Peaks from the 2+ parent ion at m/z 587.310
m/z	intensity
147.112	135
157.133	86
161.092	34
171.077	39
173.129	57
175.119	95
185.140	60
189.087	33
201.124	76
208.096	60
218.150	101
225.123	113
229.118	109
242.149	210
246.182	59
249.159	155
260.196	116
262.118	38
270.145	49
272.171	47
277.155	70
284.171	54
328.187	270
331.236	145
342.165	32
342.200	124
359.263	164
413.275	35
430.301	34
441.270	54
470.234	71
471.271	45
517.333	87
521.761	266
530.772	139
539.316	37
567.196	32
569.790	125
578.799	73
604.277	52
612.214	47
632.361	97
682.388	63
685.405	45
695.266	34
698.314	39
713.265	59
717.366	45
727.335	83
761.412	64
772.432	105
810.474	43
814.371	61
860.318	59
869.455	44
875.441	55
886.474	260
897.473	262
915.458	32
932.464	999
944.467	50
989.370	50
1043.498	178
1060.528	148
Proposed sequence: LQGNEDSVLAK (99%)
Modifications: none
Chemical formula: C49H84N14O19
Monoisotopic mass: 1172.6037 Da
Cleavages seen: 10 of 10
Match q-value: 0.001
Protein match: Peptidyl-prolyl cis-trans isomerase CYP57 (CYP57, Q6Q152)
Residues: 396-406
Taxon: Arabidopsis thaliana
Observed mass: 1172.605 Da
Order not shown by the fragments: none
Ion assignments:
147.112	y(1)
201.124	y(2)-NH3
218.150	y(2)
225.123	b(2)-NH3
242.149	b(2)
331.236	y(3)
413.275	y(4)-NH3
430.301	y(4)
517.333	y(5)
521.761	y(10)-H2O(2+)
530.772	y(10)(2+)
578.799	precursor-NH3(2+)
632.361	y(6)
761.412	y(7)
875.441	y(8)
932.464	y(9)
1043.498	y(10)-NH3
1060.528	y(10)

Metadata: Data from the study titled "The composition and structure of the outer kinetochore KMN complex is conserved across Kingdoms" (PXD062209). The biological material was derived from Arabidopsis thaliana. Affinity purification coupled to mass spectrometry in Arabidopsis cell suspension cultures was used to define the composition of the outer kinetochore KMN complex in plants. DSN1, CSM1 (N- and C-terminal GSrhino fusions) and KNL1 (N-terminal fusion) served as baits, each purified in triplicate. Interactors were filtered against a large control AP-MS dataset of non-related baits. Sample details: material: cell suspension culture; extract: GSrhino affinity purification, on-bead digest. Proteins were cut into peptides with trypsin. Which instrument? Q Exactive.